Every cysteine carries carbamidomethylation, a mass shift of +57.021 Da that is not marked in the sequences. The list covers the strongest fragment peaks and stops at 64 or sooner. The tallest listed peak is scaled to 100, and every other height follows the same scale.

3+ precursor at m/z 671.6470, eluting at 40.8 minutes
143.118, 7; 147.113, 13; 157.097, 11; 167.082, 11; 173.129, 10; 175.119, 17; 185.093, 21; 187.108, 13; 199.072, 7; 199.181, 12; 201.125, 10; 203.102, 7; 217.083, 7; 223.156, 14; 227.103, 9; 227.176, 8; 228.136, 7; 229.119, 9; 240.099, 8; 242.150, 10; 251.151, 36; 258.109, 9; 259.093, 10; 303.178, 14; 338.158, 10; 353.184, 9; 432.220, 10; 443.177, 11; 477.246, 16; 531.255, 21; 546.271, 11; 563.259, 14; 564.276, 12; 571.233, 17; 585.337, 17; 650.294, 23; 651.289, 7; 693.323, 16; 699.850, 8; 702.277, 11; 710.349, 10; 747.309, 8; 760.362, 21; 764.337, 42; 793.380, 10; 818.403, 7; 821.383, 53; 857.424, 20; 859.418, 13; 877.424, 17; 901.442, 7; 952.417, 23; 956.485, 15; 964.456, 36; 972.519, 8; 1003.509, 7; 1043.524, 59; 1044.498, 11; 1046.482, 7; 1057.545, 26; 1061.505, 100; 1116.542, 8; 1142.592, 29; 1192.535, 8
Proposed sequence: HLPESEQMPSLNSMEQR (99%)
PTMs: none | Chemical formula: C82H133N25O30S2 | Matched intensity: 65%
Peak annotations: 157.097 [int(PS-CO)], 167.082 [int(PS-H2O)], 173.129 [int(SL-CO)], 175.119 [y1], 185.093 [int(PS)], 199.072 [int(ES-H2O)], 201.125 [int(SL)], 217.083 [int(ES)], 223.156 [a2], 227.103 [int(PE)], 228.136 [int(LN)], 240.099 [int(EQ-H2O)], 251.151 [b2], 258.109 [int(EQ)], 303.178 [y2], 338.158 [b6-H2O++], 432.220 [y3], 443.177 [int(PESE)], 477.246 [b4], 531.255 [y9++], 546.271 [b5-H2O], 563.259 [y4], 564.276 [b5], 571.233 [int(PESEQ)], 650.294 [y5], 693.323 [b6], 702.277 [int(PESEQM)], 747.309 [y6-NH3], 764.337 [y6], 793.380 [a7], 821.383 [b7], 859.418 [y7-H2O], 877.424 [y7], 952.417 [b8], 964.456 [y8], 1061.505 [y9], 1192.535 [y10]

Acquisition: Cleaved with trypsin. Which fragmentation method? HCD.